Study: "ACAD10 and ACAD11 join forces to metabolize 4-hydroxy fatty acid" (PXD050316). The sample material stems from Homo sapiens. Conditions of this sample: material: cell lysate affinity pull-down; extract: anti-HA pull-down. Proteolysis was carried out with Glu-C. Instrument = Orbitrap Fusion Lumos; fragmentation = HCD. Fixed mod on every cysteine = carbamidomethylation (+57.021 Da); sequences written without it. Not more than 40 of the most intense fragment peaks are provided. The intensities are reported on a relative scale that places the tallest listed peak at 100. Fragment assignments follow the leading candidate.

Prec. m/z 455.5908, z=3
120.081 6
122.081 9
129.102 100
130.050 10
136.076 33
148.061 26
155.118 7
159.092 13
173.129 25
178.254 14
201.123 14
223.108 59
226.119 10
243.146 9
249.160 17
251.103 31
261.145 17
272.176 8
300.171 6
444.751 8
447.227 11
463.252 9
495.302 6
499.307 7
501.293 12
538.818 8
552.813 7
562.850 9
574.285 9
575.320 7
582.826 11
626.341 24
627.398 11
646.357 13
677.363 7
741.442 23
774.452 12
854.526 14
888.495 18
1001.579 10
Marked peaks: {"y1-H2O": 130.050, "immonium Y": 136.076, "y1": 148.061, "immonium W": 159.092, "a2": 173.129, "b2": 201.123, "SY-CO internal": 223.108, "NK internal": 243.146, "SY internal": 251.103, "y2": 261.145, "WL-CO internal": 272.176, "WL internal": 300.171, "y7++": 444.751, "y3": 447.227, "AKWL internal": 499.307, "y8++": 501.293, "b9++": 552.813, "b5-NH3": 574.285, "y4": 575.320, "y9++": 582.826, "y10++": 626.341, "y5": 646.357, "y6": 774.452, "y7": 888.495, "y8": 1001.579}
Assignment: LSYLNKAKWLE - 99%
Modified residues: none
From protein: Band 4.1-like protein 4B (EPB41L4B, Q9H329)
Protein positions: 260-270
Taxon: Homo sapiens
Measured neutral mass: 1363.751 Da